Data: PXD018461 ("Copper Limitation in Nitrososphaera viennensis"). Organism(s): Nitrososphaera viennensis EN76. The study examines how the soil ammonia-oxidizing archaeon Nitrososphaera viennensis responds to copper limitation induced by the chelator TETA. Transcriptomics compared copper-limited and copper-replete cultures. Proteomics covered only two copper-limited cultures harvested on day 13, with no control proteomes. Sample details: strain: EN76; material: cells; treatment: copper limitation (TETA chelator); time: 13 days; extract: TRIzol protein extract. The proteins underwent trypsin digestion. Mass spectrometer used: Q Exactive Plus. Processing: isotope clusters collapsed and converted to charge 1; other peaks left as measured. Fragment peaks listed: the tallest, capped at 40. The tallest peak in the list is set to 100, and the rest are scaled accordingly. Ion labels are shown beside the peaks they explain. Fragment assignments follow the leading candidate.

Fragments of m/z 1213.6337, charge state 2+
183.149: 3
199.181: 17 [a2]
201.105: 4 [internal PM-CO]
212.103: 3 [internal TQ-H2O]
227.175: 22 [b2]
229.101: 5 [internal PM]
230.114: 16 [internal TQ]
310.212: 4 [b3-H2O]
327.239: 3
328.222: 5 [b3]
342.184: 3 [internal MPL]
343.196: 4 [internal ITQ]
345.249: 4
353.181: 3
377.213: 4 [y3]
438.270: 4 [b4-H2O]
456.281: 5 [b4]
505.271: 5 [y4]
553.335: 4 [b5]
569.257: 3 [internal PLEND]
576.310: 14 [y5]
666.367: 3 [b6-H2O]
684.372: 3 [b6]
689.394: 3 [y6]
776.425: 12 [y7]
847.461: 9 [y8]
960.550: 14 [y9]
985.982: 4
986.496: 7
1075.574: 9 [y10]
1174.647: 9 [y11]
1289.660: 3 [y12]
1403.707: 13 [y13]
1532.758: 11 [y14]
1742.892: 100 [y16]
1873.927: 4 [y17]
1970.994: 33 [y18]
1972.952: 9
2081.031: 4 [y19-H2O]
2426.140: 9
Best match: IITQPMPLENDVDLASIAQTTR
Estimated confidence: 0.99
Next best: none in contention
Elemental formula: C104H176N28O36S
Mass error: +0.2 ppm
Bonds covered: 17 of 21
Protein: AAA family ATPase, CDC48 subfamily (cdc48-1, A0A060HGR4)
Species: Nitrososphaera viennensis
Observed mass: 2425.253 Da
Residues whose order the peaks leave open: P7-L8, T20-R22